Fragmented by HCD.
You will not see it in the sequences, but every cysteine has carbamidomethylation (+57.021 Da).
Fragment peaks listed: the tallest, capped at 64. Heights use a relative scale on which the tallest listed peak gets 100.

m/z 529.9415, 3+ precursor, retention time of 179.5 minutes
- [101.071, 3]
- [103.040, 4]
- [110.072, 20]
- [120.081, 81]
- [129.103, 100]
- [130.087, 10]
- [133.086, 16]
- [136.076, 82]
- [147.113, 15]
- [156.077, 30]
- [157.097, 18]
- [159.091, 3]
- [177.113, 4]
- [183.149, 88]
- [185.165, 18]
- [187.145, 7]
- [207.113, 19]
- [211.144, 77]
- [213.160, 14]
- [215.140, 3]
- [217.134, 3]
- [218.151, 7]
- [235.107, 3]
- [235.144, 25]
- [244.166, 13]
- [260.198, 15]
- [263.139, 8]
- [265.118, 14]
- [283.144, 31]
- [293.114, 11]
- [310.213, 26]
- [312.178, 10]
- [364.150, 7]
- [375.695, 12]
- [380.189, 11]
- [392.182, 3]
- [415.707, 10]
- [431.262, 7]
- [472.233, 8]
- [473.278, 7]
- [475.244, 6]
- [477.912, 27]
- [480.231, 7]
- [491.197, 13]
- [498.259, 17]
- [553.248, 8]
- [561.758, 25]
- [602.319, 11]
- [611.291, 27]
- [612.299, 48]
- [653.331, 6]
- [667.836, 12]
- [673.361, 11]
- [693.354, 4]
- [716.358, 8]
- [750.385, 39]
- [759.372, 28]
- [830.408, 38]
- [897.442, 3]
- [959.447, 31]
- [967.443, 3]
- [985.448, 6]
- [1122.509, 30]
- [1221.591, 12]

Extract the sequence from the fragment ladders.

The precursor ion (m/z 529.9415, charge 3+) has a neutral mass of 1586.803 Da.

y ions in order from the C-terminus, measured from water plus a proton (19.018):
y1 156.077: +137.059 = H
y2 312.178: +156.101 = R
y3 498.259: +186.081 = W
y4 612.299: +114.040 = N
y5 759.372: +147.073 = F
y6 830.408: +71.036 = A
y7 959.447: +129.039 = E
y8 1122.509: +163.062 = Y
y9 1221.591: +99.082 = V
Intact peptide (MH+) less the final y ion: 366.22 = unidentified residues

Putting the steps together: {366.22}VYEAFNWRH. This is not a full sequence.

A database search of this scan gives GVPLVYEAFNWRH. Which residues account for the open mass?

Gap 366.22 -> GVPL (366.227)
Total: 1586.799 Da calculated, 1586.803 Da from the precursor.

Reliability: 0.99
Ions assigned:
129.103  a2
183.149  internal-PL-CO
136.076  imm Y
120.081  imm F
211.144  internal-PL
612.299  y4
830.408  y6
959.447  y7
1122.509  y8
156.077  y1
759.372  y5
477.912  y11+++
611.291  y9++
310.213  internal-VPL
235.144  internal-VY-CO
561.758  y8++
110.072  imm H
185.165  internal-LV-CO
157.097  b2
498.259  y3
265.118  internal-YE-CO
213.160  internal-LV
1221.591  y9
667.836  y10++
602.319  internal-PLVYE
293.114  internal-YE
380.189  y5++
415.707  y6++
312.178  y2
263.139  internal-VY
716.358  y11++
553.248  y8-NH3++
480.231  y7++
364.150  internal-YEA
473.278  internal-PLVY
392.182  internal-VYE
159.091  imm W